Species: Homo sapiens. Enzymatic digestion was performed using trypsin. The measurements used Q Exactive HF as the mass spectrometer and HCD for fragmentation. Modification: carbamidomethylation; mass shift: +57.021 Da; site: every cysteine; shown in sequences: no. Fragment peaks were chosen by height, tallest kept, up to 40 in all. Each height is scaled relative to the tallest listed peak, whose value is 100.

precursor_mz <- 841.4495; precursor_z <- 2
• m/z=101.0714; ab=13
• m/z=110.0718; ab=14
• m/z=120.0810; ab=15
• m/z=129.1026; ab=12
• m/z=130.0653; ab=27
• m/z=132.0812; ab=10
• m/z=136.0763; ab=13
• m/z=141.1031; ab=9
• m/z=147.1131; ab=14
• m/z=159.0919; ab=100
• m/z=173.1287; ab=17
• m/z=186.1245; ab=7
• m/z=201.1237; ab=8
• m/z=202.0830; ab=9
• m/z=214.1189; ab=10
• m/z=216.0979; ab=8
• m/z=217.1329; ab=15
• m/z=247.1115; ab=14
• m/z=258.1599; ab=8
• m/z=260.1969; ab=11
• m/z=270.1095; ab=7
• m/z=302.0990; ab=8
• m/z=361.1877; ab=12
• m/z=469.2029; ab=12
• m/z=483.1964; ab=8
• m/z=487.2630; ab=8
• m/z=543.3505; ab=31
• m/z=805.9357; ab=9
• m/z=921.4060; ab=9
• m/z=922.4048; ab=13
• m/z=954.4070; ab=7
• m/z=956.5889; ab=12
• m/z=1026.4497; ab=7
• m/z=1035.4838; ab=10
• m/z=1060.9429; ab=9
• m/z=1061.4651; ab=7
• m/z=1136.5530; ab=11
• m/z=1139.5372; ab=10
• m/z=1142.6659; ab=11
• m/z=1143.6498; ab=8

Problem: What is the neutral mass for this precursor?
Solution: 1680.884 Da. Working: subtract the proton mass 1.00728 from the m/z, then multiply by 2.

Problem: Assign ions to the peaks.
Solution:
mz,ion
147.1131,y1
260.1969,y2
543.3505,y5
956.5889,y9
1142.6659,y10
805.9357,y15^2+
469.2029,b5
1026.4497,b10
1139.5372,b11
129.1026,y1-18
141.1031,a2
270.1095,int(PGD)
101.0714,imm Q
159.0919,imm W

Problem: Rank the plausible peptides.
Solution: APGDQAWTQALPSVIK
Posterior probability: 0.99

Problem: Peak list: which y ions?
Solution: y1, y2, y5, y9, y10 and y15.